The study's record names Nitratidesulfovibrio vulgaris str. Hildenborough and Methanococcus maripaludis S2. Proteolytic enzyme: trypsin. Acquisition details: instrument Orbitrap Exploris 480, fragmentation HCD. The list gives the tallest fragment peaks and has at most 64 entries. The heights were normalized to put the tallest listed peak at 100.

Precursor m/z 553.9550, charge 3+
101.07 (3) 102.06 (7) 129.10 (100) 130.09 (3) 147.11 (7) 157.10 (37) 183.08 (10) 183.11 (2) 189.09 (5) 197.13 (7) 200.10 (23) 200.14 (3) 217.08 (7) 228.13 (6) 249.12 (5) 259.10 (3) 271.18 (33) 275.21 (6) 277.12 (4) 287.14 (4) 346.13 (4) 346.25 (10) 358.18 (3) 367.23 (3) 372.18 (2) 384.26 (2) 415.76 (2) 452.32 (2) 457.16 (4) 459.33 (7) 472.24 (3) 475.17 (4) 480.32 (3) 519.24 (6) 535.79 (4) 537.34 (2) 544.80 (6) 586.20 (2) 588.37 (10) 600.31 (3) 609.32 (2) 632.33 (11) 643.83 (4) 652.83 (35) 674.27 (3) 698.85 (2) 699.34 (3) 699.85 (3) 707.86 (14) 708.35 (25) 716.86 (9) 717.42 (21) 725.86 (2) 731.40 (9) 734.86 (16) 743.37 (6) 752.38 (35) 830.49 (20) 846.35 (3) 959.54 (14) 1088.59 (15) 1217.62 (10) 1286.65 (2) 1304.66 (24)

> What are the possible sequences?
1. GVAQSEEEIEEIAKK	high, 99%

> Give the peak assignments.
101.07: imm Q; 102.06: imm E; 129.10: a2; 130.09: y1-NH3; 147.11: y1; 157.10: b2; 189.09: int(SE-CO); 200.10: int(AQ); 200.14: a3; 217.08: int(SE); 228.13: b3; 259.10: int(EE); 275.21: y2; 287.14: int(AQS); 346.13: int(SEE); 346.25: y3; 372.18: int(EEI); 415.76: y7^2+; 459.33: y4; 475.17: int(SEEE); 535.79: y9-H2O^2+; 544.80: y9^2+; 588.37: y5; 600.31: y10-H2O^2+; 609.32: y10^2+; 643.83: y11-H2O^2+; 652.83: y11^2+; 707.86: y12-H2O^2+; 708.35: y12-NH3^2+; 716.86: y12^2+; 717.42: y6; 743.37: y13-H2O^2+; 752.38: y13^2+; 830.49: y7; 959.54: y8; 1088.59: y9; 1217.62: y10; 1286.65: y11-H2O; 1304.66: y11

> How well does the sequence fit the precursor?
Theoretical m/z = 553.9527, thus error = +4.1 ppm.

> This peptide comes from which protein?
Arginine--tRNA ligase (argS, Q6LYG5, Methanococcus maripaludis), residues 400 to 414.

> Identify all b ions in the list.
b2 and b3.

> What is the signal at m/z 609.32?
m/z 609.32 is due to y10^2+, that is, the last 10 residues (EEEIEEIAKK), charge 2+.